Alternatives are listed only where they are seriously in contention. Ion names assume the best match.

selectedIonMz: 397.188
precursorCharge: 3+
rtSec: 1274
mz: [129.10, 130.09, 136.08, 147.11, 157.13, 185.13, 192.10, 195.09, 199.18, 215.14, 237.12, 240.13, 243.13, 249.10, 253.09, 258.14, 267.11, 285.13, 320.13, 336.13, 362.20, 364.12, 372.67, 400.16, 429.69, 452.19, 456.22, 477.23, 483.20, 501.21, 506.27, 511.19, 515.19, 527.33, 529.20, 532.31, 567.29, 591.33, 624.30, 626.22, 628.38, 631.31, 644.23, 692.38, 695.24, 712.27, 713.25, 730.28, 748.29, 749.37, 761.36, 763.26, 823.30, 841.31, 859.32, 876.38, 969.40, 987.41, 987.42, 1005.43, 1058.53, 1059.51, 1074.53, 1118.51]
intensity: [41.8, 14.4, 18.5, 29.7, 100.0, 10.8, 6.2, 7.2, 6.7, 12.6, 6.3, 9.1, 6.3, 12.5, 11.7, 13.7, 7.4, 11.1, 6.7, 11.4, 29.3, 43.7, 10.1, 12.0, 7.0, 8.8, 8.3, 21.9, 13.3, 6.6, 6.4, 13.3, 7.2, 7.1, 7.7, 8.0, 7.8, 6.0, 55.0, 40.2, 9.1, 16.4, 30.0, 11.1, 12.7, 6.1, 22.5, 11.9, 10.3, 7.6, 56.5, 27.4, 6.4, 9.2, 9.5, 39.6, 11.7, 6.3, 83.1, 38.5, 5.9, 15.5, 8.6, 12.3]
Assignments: 129.10 y1-H2O, 130.09 y1-NH3, 147.11 y1, 157.13 a2, 185.13 b2, 215.14 int IE-CO, 243.13 int IE, 253.09 int DH, 258.14 y2-NH3, 285.13 int HF, 362.20 y3, 372.67 y6-NH3(2+), 400.16 int DHF, 429.69 y7-H2O(2+), 477.23 y4, 515.19 int DHFD, 529.20 int EDHF, 624.30 y5, 761.36 y6, 876.38 y7, 987.42 y8-H2O, 1005.43 y8, 1118.51 y9
What it could be: {"AIEDHFDSQK": "99%"}
PTMs: none; Elemental formula: C51H76N14O19; Explained intensity: 56%; Bonds covered: 8 of 9; Species: Staphylococcus aureus; Residues the ladder does not order: S8-Q9

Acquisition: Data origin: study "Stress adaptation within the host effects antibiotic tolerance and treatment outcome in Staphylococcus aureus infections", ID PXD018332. The sample is from Staphylococcus aureus. Experimental condition: extract: insoluble protein fraction, trypsin digest. The digestion used trypsin. Measurements were performed with Q Exactive as the instrument.